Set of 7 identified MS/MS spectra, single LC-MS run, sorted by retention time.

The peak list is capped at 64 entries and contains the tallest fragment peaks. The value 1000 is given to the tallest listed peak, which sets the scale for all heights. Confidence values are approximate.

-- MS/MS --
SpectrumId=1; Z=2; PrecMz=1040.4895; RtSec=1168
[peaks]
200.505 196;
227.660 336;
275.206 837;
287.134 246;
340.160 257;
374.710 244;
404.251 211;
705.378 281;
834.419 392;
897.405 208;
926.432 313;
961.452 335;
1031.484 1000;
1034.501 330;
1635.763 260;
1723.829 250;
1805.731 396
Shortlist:
1. SAAGASSGAEEKAEETAEEKK (0.90)
Intensity explained: 68%
Measured neutral mass: 2078.964 Da
Fragment matches: y_2 = 275.21 | b_4 = 287.13 | b_5-18 = 340.16 | y_3 = 404.25 | y_6 = 705.38 | y_7 = 834.42 | y_19(2+) = 961.45 | precursor-18(2+) = 1031.48 | y_9 = 1034.50 | y_15 = 1635.76

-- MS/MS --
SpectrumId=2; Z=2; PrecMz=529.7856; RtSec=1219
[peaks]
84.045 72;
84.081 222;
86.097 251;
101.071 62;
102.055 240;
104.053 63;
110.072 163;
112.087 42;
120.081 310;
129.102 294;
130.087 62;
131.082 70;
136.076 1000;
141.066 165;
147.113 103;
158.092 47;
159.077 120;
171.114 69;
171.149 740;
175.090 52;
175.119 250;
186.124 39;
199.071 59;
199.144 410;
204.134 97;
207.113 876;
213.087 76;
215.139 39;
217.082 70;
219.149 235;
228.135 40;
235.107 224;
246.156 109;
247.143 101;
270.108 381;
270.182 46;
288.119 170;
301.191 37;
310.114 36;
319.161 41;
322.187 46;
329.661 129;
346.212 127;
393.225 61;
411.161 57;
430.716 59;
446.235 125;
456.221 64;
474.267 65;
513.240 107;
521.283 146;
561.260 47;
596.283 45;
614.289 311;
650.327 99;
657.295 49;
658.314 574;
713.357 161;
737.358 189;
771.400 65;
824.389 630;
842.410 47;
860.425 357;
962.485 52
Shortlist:
1. VVFVTGHDGK (0.99)
Intensity explained: 35%
Measured neutral mass: 1057.557 Da
Fragment matches: K-17 immonium = 84.08 | H immonium = 110.07 | F immonium = 120.08 | y_1-18 = 129.10 | y_1-17 = 130.09 | y_1 = 147.11 | a_2 = 171.15 | y_2-18 = 186.12 | b_2 = 199.14 | y_2 = 204.13 | int(GHD) = 310.11 | y_3 = 319.16 | b_3 = 346.21 | int(TGHD) = 411.16 | y_8(2+) = 430.72 | y_4 = 456.22 | y_5 = 513.24 | y_6-18 = 596.28 | y_6 = 614.29 | y_7 = 713.36 | y_8-18 = 842.41 | y_8 = 860.43
Probably mixed in: AYSSEQAFR, charge 2, m/z 529.75; its peaks: y_1 = 175.12 | b_2 = 235.11 | y_2 = 322.19 | y_3 = 393.23 | y_4 = 521.28 | y_5 = 650.33 | y_6 = 737.36 | y_7 = 824.39

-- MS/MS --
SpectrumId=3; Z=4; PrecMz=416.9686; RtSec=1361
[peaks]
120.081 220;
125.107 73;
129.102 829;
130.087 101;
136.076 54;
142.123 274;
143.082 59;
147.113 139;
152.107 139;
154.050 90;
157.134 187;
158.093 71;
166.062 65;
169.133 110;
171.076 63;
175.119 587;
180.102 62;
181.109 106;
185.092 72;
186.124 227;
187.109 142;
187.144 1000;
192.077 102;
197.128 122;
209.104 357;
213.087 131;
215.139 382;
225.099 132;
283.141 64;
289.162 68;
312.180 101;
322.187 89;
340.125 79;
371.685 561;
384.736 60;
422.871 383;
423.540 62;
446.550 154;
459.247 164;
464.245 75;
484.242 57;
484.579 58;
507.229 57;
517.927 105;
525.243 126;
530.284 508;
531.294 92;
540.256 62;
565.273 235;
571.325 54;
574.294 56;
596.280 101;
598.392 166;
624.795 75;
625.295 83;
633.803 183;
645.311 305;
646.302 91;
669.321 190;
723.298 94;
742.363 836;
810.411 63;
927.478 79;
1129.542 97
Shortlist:
1. LTLAHSDGKPDAFHR (0.99)
Intensity explained: 68%
Measured neutral mass: 1663.845 Da
Fragment matches: F immonium = 120.08 | y_1-17 = 158.09 | y_1 = 175.12 | int(AH-28) = 181.11 | int(PD-28) = 185.09 | int(GK) = 186.12 | a_2 = 187.14 | b_2-18 = 197.13 | int(AH) = 209.10 | int(PD) = 213.09 | b_2 = 215.14 | int(HS) = 225.10 | y_2 = 312.18 | int(LAH) = 322.19 | int(HSD) = 340.13 | y_6(2+) = 371.69 | y_11(3+) = 422.87 | y_12(3+) = 446.55 | y_3 = 459.25 | y_8(2+) = 464.25 | y_13(3+) = 484.24 | y_13(3+) 13C = 484.58 | y_14(3+) = 517.93 | y_4 = 530.28 | y_10(2+) = 565.27 | y_11-18(2+) = 624.80 | y_11-17(2+) = 625.30 | y_11(2+) = 633.80 | y_5 = 645.31 | y_12(2+) = 669.32 | y_6 = 742.36 | y_8 = 927.48 | y_10 = 1129.54

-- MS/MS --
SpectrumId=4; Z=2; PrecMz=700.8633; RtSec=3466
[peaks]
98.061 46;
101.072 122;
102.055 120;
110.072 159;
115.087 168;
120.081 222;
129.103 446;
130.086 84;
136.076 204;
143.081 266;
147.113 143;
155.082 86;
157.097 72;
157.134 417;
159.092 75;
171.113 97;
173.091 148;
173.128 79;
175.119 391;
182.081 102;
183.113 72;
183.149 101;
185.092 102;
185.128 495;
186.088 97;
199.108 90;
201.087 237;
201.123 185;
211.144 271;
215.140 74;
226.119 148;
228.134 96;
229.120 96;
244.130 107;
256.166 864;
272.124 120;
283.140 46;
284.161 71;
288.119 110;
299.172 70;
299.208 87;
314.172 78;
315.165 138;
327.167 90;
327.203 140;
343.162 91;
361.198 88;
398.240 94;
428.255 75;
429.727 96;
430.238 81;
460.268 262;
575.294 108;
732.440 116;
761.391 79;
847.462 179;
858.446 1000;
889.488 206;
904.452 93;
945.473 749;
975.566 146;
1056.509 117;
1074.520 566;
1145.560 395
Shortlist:
1. AALAESPSVDVWR (0.99)
Intensity explained: 62%
Measured neutral mass: 1399.712 Da
Fragment matches: E immonium = 102.06 | a_2 = 115.09 | b_2 = 143.08 | int(SP-28) = 157.10 | int(AL-28) = 157.13 | W immonium = 159.09 | int(AE-28) = 173.09 | y_1 = 175.12 | int(SP) = 185.09 | int(AL) = 185.13 | int(AE) = 201.09 | b_3 = 256.17 | int(SPS) = 272.12 | int(PSV) = 284.16 | int(AES) = 288.12 | a_4 = 299.21 | int(LAE) = 314.17 | b_4 = 327.20 | y_2 = 361.20 | y_7(2+) = 429.73 | y_3 = 460.27 | y_4 = 575.29 | y_6 = 761.39 | y_7 = 858.45 | y_8 = 945.47 | y_9-18 = 1056.51 | y_9 = 1074.52 | y_10 = 1145.56

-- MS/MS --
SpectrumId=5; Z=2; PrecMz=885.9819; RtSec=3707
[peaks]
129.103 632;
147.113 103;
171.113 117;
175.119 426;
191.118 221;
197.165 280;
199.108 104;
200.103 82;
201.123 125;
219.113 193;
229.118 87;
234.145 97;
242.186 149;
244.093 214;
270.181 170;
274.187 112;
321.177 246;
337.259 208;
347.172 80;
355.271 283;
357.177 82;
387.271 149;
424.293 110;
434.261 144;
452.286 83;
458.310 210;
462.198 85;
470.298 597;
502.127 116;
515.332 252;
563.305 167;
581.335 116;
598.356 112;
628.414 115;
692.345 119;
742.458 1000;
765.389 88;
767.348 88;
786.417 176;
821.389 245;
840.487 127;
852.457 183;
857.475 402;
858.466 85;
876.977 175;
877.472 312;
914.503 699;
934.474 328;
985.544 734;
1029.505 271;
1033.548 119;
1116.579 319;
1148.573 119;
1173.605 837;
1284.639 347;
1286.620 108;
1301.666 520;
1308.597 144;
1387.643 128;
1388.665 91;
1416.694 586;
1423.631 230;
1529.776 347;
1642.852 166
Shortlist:
1. KLLDQGMAGDNIGALVR (0.99)
Intensity explained: 68%
Measured neutral mass: 1769.949 Da
Fragment matches: int(IG) = 171.11 | y_1 = 175.12 | int(LD-28) = 201.12 | int(LD) = 229.12 | b_2 = 242.19 | int(DQ) = 244.09 | y_2 = 274.19 | b_3-18 = 337.26 | b_3 = 355.27 | int(LDQ) = 357.18 | y_3 = 387.27 | b_4-18 = 452.29 | y_4 = 458.31 | b_4 = 470.30 | y_5 = 515.33 | b_5-17 = 581.34 | b_5 = 598.36 | y_6 = 628.41 | y_7 = 742.46 | y_15(2+) = 765.39 | b_7 = 786.42 | y_8 = 857.48 | precursor-18(2+) = 876.98 | precursor-17(2+) = 877.47 | y_9 = 914.50 | y_10 = 985.54 | b_10 = 1029.51 | y_11 = 1116.58 | y_12 = 1173.61 | y_13-17 = 1284.64 | y_13 = 1301.67 | y_14 = 1416.69 | y_15 = 1529.78 | y_16 = 1642.85
Probably mixed in: FAQDC[+57.0215]DVLEEELSSK, charge 2, m/z 885.40; its peaks: y_1 = 147.11 | b_2 = 219.11 | y_2 = 234.15 | y_3 = 321.18 | b_3 = 347.17 | y_4 = 434.26 | b_4 = 462.20 | y_5 = 563.31 | y_6 = 692.35 | y_7 = 821.39 | y_8 = 934.47 | y_9 = 1033.55 | y_10 = 1148.57 | y_11 = 1308.60 | y_12 = 1423.63

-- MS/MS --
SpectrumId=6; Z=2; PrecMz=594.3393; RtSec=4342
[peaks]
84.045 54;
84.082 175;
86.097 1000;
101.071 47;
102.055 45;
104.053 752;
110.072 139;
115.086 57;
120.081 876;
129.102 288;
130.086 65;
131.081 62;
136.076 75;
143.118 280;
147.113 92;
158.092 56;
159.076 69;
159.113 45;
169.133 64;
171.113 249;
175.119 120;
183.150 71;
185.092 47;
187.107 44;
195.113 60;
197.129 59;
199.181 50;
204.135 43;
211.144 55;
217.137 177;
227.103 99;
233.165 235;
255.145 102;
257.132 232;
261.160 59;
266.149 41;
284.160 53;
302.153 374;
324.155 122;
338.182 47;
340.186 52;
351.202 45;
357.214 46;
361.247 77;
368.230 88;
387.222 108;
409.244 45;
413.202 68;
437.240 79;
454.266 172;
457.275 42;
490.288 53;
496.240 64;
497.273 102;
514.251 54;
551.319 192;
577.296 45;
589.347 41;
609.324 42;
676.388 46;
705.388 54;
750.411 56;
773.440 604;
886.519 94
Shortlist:
1. GLMIPSVETLK (0.99)
Intensity explained: 55%
Measured neutral mass: 1186.664 Da
Fragment matches: E-18 immonium = 84.05 | K-17 immonium = 84.08 | L/I immonium = 86.10 | E immonium = 102.06 | M immonium = 104.05 | y_1-18 = 129.10 | y_1-17 = 130.09 | a_2 = 143.12 | y_1 = 147.11 | int(SV-28) = 159.11 | b_2 = 171.11 | int(IP-28) = 183.15 | int(PS) = 185.09 | int(SV) = 187.11 | int(IP) = 211.14 | int(PSV-18) = 266.15 | int(PSV) = 284.16 | b_3 = 302.15 | y_3 = 361.25 | y_7(2+) = 387.22 | int(PSVE) = 413.20 | y_4 = 490.29 | int(PSVET) = 514.25 | y_6 = 676.39 | y_7 = 773.44 | y_8 = 886.52

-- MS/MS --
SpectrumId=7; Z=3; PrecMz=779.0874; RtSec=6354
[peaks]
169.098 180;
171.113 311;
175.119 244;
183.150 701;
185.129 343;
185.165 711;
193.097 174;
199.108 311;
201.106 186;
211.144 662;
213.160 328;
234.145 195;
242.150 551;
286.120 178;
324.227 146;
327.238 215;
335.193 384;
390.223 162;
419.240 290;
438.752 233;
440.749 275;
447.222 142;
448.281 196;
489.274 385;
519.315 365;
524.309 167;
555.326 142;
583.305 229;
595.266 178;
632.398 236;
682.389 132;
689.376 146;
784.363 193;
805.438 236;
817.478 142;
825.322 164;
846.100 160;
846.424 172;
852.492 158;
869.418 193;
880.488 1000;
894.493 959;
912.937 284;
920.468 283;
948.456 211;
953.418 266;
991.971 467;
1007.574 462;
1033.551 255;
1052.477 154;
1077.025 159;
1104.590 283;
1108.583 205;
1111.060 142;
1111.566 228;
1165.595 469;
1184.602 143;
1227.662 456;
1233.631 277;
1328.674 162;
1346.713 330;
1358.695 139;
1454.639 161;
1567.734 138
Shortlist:
1. TPSLRPVEPMGYLDFLALTSK (0.99)
Intensity explained: 41%
Measured neutral mass: 2334.240 Da
Fragment matches: a_2 = 171.11 | b_2 = 199.11 | y_2 = 234.15 | int(PMG) = 286.12 | y_3 = 335.19 | b_8(2+) = 440.75 | int(DFLA) = 447.22 | y_4 = 448.28 | b_9(2+) = 489.27 | y_5 = 519.32 | b_5 = 555.33 | b_11(2+) = 583.31 | y_6 = 632.40 | a_8 = 852.49 | b_8 = 880.49 | y_8 = 894.49 | y_9 = 1007.57 | b_10 = 1108.58 | b_11 = 1165.60 | y_11 = 1227.66 | b_12 = 1328.67 | y_12 = 1358.70
Probably mixed in: LAGLSASGILC[+57.0215]ELVKDDGTMMR, charge 3, m/z 779.73; its peaks: y_1 = 175.12 | b_2 = 185.13 | b_3 = 242.15 | y_5 = 595.27 | y_7 = 825.32 | y_8 = 953.42 | y_12 = 1454.64 | y_13 = 1567.73

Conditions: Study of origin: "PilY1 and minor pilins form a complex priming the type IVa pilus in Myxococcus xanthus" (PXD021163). Organism: Myxococcus xanthus DK 1622. For digestion, trypsin was used. The measurements were made on Q Exactive.